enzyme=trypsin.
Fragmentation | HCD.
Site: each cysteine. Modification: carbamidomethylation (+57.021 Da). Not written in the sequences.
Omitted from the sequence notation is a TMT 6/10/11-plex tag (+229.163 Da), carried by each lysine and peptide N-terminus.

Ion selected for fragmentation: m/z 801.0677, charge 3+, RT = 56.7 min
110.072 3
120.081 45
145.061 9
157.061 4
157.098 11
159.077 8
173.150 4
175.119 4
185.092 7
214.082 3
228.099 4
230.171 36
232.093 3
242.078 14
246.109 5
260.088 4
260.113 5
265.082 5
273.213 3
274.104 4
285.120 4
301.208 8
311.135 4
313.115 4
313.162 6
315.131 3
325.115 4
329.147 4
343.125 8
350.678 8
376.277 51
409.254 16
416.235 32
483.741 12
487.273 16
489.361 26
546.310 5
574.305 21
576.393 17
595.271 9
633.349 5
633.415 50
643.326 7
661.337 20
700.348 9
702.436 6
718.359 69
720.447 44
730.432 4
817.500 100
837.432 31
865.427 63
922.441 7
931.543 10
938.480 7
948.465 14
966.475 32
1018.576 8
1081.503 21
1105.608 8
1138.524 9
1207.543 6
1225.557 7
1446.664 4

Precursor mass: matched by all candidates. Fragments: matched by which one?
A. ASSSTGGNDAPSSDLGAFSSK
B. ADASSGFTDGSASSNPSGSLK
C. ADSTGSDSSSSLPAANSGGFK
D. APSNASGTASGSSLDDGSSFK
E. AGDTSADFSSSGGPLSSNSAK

B
b and y ions that find a matching peak: 2 for A, 21 for B, 4 for C, 2 for D and 5 for E.

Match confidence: 0.99
Fragment matches: 817.50 is y6; 718.36 is b6; 865.43 is b7; 376.28 is y1; 633.42 is y4; 120.08 is Imm-F; 720.45 is y5; 230.17 is tag ion; 416.24 is b2; 966.48 is b8; 837.43 is a7; 489.36 is y2; 1081.50 is b9; 574.31 is b4; 661.34 is b5; 576.39 is y3; 487.27 is b3; 409.25 is y6²⁺; 242.08 is int(DGS-H2O); 948.47 is b8-H2O; 157.10 is int(PS-CO); 931.54 is y7; 700.35 is b6-H2O; 145.06 is int(SG); 1138.52 is b10; 159.08 is int(AS); 1018.58 is y8; 301.21 is b1; 1105.61 is y9; 938.48 is a8; 185.09 is int(PS); 1225.56 is b11; 643.33 is b5-H2O; 702.44 is y5-H2O; 1207.54 is b11-H2O; 546.31 is a4; 246.11 is int(ASS); 228.10 is int(ASS-H2O); 260.09 is int(DGS); 274.10 is int(DAS); 329.15 is int(PSGS); 273.21 is a1; 214.08 is int(SSG-H2O); 232.09 is int(SSG)